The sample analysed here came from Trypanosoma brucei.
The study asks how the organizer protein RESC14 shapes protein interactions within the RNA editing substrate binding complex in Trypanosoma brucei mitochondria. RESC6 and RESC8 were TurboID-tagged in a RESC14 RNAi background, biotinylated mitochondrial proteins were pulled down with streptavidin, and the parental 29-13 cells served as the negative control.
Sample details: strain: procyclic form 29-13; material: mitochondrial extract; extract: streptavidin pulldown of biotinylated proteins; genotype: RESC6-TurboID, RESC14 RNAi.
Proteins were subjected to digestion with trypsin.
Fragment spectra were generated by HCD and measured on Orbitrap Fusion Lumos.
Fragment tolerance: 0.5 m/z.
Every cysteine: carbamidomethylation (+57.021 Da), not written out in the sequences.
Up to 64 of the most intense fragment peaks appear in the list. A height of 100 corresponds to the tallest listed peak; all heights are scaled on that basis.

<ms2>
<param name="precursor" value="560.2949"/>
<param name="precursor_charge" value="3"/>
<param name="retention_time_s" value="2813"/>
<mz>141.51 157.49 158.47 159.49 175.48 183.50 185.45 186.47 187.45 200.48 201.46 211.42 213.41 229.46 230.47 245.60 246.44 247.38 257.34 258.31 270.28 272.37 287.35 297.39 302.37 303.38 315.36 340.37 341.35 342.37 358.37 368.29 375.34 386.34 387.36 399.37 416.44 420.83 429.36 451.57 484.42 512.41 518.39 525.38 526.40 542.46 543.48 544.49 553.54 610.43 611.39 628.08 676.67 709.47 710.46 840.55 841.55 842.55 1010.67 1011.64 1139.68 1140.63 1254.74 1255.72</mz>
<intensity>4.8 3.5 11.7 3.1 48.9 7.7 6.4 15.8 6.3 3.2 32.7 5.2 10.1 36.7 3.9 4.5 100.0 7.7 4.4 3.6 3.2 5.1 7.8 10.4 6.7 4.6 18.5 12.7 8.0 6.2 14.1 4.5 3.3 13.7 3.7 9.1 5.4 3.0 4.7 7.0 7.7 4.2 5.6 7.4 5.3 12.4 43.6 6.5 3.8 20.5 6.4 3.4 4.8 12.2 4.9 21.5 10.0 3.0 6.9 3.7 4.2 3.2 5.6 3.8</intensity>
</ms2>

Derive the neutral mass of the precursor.
Computed: 1677.863 Da. Method: (m/z − 1.00728) × 3.

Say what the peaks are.
840.55 y7 | 610.43 y5 | 709.47 y6 | 213.41 b4(2+) | 841.55 y7 13C | 399.37 y3-17 | 1010.67 y9 | 611.39 y5 13C | 1254.74 y11 | 416.44 y3 | 710.46 y6 13C | 676.67 y12(2+) | 1139.68 y10 | 1255.72 y11 13C | 553.54 y4 | 1011.64 y9 13C | 628.08 y11(2+) | 1140.63 y10 13C

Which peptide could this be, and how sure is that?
{"EVVPDEGIMVGHLQR": 0.99}

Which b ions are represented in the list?
b4.

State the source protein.
Uncharacterized protein (Tb04.1H19.1160, Q584C9), residues 941 to 955.